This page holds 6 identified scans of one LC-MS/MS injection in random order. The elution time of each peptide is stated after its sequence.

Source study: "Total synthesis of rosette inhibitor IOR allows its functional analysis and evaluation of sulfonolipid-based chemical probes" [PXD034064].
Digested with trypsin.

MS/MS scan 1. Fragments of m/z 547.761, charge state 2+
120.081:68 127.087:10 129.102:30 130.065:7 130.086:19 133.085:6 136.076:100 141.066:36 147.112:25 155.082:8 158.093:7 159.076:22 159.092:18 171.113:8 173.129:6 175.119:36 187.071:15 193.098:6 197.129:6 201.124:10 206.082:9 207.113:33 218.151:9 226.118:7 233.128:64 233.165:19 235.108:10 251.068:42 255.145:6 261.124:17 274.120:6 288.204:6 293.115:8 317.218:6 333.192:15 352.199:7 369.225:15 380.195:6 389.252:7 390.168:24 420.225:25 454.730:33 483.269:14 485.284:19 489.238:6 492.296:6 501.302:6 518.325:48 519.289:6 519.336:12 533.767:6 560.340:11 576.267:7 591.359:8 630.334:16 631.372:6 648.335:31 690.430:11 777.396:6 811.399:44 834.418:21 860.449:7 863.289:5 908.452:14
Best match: ADPYEVSWK
ID confidence: 0.99
Competing matches: none found
What each peak is:
y1 +K	147.112
y2 +W	333.192
y3 +S	420.225
y4 +V	519.289
y5 +E	648.335
y6 +Y	811.399
y7 +P	908.452
y7^2+	454.730
b2 +AD	187.071
y1-H2O	129.102
y1-NH3	130.086
a2	159.076
internal PYE	390.168
internal PYEV	489.238
internal PYEVS	576.267
imm. Y	136.076
imm. W	159.092
Elution time: 52.0 minutes

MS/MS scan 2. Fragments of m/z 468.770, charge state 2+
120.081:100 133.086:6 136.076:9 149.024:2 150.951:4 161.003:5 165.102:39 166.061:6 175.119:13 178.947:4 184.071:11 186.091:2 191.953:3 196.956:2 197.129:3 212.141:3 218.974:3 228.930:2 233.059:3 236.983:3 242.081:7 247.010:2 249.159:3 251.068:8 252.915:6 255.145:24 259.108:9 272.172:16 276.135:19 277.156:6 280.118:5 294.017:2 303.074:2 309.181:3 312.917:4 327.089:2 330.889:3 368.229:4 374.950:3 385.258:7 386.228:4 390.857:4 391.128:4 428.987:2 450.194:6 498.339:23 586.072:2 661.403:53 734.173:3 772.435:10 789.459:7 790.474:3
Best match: FQYLLPR
ID confidence: 0.99
Competing matches: none found
What each peak is:
y1 +R	175.119
y2 +P	272.172
y3 +L	385.258
y4 +L	498.339
y5 +Y	661.403
y6 +Q	789.459
b2 +FQ	276.135
y2-NH3	255.145
y3-NH3	368.229
y6-NH3	772.435
b2-NH3	259.108
internal YL-CO	249.159
internal YL	277.156
imm. F	120.081
imm. Y	136.076
Elution time: 59.2 minutes

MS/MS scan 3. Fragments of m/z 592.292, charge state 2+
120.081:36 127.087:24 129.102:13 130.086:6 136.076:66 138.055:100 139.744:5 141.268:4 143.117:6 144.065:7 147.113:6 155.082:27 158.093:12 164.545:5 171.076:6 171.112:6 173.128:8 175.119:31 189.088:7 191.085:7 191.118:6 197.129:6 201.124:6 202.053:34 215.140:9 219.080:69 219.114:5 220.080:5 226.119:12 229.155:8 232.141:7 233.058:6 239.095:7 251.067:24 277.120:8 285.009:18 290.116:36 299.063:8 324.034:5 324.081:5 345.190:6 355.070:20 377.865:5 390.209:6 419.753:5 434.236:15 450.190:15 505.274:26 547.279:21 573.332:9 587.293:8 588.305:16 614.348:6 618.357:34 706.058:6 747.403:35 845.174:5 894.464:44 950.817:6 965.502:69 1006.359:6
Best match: AM(+15.99)AFELATTGR
ID confidence: 0.99
Competing matches: none found
What each peak is:
y1 +R	175.119
y2 +G	232.141
y4 +TT	434.236
y5 +A	505.274
y6 +L	618.357
y7 +E	747.403
y8 +F	894.464
y9 +A	965.502
b2 +AM(+15.99)	219.080
b3 +A	290.116
y1-NH3	158.093
b2-CH4SO	155.082
b3-CH4SO	226.119
a2	191.085
internal AF-CO	191.118
internal AF	219.114
internal FE	277.120
imm. F	120.081
Elution time: 49.0 minutes

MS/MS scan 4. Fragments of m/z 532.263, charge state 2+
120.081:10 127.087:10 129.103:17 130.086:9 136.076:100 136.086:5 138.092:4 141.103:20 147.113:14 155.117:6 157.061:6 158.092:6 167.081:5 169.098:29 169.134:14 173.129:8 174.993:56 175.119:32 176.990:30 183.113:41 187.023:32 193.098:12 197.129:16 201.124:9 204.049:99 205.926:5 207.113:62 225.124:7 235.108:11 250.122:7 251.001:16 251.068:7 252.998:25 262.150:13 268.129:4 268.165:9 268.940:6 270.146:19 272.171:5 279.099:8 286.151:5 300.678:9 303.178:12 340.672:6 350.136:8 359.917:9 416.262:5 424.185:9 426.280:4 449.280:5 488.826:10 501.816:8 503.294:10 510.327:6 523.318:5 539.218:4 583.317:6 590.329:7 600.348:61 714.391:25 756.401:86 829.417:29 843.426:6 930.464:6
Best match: AYDNPSIQR
ID confidence: 0.99
Competing matches: none found
What each peak is:
y1 +R	175.119
y2 +Q	303.178
y3 +I	416.262
y4 +S	503.294
y5 +P	600.348
y5^2+	300.678
y6 +N	714.391
y7 +D	829.417
b2 +AY	235.108
b3 +D	350.136
y1-NH3	158.092
y2-NH3	286.151
y5-NH3	583.317
a2	207.113
imm. Y	136.076
Elution time: 27.8 minutes

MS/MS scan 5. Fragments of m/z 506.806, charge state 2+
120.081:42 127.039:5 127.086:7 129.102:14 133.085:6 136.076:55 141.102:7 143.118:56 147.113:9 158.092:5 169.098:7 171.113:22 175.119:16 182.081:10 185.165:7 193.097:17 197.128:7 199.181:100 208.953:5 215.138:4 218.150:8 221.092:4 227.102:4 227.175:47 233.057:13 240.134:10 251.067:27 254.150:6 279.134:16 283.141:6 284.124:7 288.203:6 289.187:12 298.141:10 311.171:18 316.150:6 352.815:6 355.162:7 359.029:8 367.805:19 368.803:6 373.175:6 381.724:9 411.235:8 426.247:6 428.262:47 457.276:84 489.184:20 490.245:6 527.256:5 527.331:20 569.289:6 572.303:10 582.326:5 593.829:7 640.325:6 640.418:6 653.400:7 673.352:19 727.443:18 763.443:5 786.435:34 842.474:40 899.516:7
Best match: LLLTDPAAAK
ID confidence: 0.99
Competing matches: none found
What each peak is:
y1 +K	147.113
y2 +A	218.150
y3 +A	289.187
y5 +PA	457.276
y6 +D	572.303
y7 +T	673.352
y8 +L	786.435
y9 +L	899.516
b2 +LL	227.175
y1-H2O	129.102
a2	199.181
internal PAA	240.134
internal DPA	284.124
internal PAAA	311.171
internal DPAA	355.162
Elution time: 51.7 minutes

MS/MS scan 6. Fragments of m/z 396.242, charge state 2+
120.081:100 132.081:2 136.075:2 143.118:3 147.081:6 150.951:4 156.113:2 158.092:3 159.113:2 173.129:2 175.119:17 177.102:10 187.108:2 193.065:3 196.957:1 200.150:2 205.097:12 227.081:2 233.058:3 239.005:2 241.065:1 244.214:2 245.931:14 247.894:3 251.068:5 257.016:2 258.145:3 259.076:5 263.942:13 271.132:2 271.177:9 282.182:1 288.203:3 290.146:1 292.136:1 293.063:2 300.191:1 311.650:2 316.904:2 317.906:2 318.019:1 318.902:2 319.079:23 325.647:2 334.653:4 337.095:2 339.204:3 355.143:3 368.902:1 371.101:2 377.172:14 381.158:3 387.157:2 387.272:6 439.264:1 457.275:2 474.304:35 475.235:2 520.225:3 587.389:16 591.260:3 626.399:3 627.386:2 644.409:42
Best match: FGLSVIR
ID confidence: 0.99
Competing matches: none found
What each peak is:
y1 +R	175.119
y2 +I	288.203
y3 +V	387.272
y4 +S	474.304
y5 +L	587.389
y6 +G	644.409
b2 +FG	205.097
y1-NH3	158.092
y2-NH3	271.177
y4-NH3	457.275
y6-H2O	626.399
y6-NH3	627.386
a2	177.102
internal SV-CO	159.113
internal SV	187.108
internal GLS	258.145
internal LSV-H2O	282.182
internal LSV	300.191
imm. F	120.081
Elution time: 57.2 minutes